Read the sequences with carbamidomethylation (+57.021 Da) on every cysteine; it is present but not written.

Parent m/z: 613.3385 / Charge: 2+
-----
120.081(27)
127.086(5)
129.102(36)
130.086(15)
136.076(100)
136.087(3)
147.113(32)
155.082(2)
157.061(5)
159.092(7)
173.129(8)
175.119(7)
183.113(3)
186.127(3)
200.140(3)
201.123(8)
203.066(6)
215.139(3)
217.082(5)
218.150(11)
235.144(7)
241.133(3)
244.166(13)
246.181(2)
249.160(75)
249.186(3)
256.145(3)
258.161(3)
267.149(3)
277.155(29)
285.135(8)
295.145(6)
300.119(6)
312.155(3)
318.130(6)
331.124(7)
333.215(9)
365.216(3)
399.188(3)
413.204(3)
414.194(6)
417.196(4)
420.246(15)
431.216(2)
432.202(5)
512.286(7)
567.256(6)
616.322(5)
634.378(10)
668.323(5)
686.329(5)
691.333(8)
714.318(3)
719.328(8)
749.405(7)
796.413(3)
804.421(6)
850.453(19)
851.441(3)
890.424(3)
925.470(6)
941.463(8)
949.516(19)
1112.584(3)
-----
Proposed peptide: LYVTDTLSSVK (prob. 0.99)
Theoretical neutral mass: 1224.6602 Da; Share of listed intensity explained: 65%; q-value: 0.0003; Organism: Treponema denticola; Residues whose order the peaks leave open: T6-L7
Peak identities:
-----
120.081(27) "?"
127.086(5) "?"
129.102(36) "y1-H2O"
130.086(15) "y1-NH3"
136.076(100) "immonium Y"
136.087(3) "?"
147.113(32) "y1"
155.082(2) "?"
157.061(5) "?"
159.092(7) "?"
173.129(8) "VT-CO internal"
175.119(7) "?"
183.113(3) "VT-H2O internal"
186.127(3) "?"
200.140(3) "?"
201.123(8) "VT internal"
203.066(6) "?"
215.139(3) "TL internal"
217.082(5) "TD internal"
218.150(11) "?"
235.144(7) "?"
241.133(3) "?"
244.166(13) "?"
246.181(2) "y2"
249.160(75) "a2"
249.186(3) "?"
256.145(3) "?"
258.161(3) "y5-H2O++"
267.149(3) "?"
277.155(29) "b2"
285.135(8) "?"
295.145(6) "?"
300.119(6) "TDT-H2O internal"
312.155(3) "?"
318.130(6) "TDT internal"
331.124(7) "?"
333.215(9) "y3"
365.216(3) "?"
399.188(3) "?"
413.204(3) "?"
414.194(6) "?"
417.196(4) "VTDT internal"
420.246(15) "y4"
431.216(2) "TDTL internal"
432.202(5) "?"
512.286(7) "?"
567.256(6) "?"
616.322(5) "?"
634.378(10) "y6"
668.323(5) "?"
686.329(5) "?"
691.333(8) "?"
714.318(3) "?"
719.328(8) "?"
749.405(7) "y7"
796.413(3) "?"
804.421(6) "?"
850.453(19) "y8"
851.441(3) "?"
890.424(3) "?"
925.470(6) "?"
941.463(8) "?"
949.516(19) "y9"
1112.584(3) "y10"
-----

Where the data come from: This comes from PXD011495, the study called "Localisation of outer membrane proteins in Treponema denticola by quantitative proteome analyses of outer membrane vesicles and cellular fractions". Origin (species): Treponema denticola ATCC 35405. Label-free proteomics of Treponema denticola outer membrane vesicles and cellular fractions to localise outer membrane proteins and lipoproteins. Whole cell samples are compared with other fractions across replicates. Experimental condition: strain: ATCC 35405. Proteolysis: trypsin. Mass spectrometer Q Exactive, fragmentation HCD.